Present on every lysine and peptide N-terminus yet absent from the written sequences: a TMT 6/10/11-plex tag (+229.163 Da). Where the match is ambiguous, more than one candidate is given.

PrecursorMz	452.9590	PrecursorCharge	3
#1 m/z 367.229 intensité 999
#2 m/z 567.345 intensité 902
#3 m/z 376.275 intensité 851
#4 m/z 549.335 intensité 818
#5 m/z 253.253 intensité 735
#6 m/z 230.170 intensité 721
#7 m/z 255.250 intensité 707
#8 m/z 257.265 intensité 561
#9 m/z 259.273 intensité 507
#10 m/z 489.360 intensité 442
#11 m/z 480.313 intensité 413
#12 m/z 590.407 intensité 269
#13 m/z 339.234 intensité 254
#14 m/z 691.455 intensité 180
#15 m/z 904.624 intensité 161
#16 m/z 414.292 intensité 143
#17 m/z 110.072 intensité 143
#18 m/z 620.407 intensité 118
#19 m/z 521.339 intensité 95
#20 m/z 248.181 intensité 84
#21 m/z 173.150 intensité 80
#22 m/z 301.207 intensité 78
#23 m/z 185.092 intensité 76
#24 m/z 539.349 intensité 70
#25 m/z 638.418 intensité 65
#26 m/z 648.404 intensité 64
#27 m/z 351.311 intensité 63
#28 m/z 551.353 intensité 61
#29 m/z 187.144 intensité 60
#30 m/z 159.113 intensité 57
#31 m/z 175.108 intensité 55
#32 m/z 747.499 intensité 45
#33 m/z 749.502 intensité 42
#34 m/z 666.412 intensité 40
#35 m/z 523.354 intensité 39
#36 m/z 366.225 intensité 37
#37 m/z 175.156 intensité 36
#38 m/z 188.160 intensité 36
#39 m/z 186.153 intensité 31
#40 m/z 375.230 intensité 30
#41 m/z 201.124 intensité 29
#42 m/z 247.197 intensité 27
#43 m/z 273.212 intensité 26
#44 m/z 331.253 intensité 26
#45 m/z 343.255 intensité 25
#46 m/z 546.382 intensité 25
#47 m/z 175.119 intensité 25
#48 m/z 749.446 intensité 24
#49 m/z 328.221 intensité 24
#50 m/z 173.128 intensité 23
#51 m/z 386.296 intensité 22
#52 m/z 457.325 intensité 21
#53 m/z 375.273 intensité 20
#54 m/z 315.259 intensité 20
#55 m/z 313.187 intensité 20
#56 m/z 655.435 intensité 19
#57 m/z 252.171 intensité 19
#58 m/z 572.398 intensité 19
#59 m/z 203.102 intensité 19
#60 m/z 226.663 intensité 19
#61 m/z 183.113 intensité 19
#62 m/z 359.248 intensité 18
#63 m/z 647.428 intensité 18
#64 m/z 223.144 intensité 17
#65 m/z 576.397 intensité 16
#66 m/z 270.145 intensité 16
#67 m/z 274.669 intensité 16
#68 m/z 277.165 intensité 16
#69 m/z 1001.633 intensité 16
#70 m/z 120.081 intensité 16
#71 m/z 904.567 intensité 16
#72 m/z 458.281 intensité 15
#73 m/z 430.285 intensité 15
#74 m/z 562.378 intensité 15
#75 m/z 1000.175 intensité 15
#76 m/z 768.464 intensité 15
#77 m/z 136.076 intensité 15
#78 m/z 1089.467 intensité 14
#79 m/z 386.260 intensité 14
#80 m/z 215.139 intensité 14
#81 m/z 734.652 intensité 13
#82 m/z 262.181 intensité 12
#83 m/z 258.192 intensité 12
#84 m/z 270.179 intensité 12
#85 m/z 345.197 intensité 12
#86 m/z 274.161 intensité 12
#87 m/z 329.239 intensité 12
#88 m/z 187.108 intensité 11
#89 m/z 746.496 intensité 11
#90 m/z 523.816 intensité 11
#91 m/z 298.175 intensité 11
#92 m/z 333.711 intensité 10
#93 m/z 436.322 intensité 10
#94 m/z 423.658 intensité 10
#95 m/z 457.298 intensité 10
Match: HLSVTTLK (prob. 99%)
Molecular formula: C56[13C]8H111N13[15N]2O16; Precursor mass error: +0.7 ppm; Cleavages seen: 7 of 7; Protein: Fasciclin-like arabinogalactan protein 2 (KIW84_020054, A0A9D4Y3Z7); Residues: 84-91; Species: Pisum sativum; Measured neutral mass: 1355.855 Da; Order not fixed by the main ion series: none
Peaks accounted for: 376.28 (y1), 489.36 (y2), 590.41 (y3), 691.46 (y4), 367.23 (b1), 480.31 (b2), 567.35 (b3), 666.41 (b4), 333.71 (b4++), 359.25 (y1-NH3), 572.40 (y3-H2O), 549.34 (b3-H2O), 648.40 (b4-H2O), 749.45 (b5-H2O), 375.23 (b5-H2O++), 339.23 (a1), 539.35 (a3), 638.42 (a4), 159.11 (SV-CO internal), 173.13 (LS-CO internal), 175.11 (TT-CO internal), 183.11 (LS-H2O internal), 185.09 (TT-H2O internal), 187.11 (SV internal), 187.14 (TL-CO internal), 201.12 (LS internal), 203.10 (TT internal), 215.14 (TL internal), 110.07 (immonium H), 230.17 (tag ion)

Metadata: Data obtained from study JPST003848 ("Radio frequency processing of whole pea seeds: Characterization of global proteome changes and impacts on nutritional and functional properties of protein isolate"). Sample species: Lathyrus oleraceus subsp. oleraceus. Sample details: material: seed protein isolate. Proteins were proteolysed with trypsin. The instrument was Q Exactive.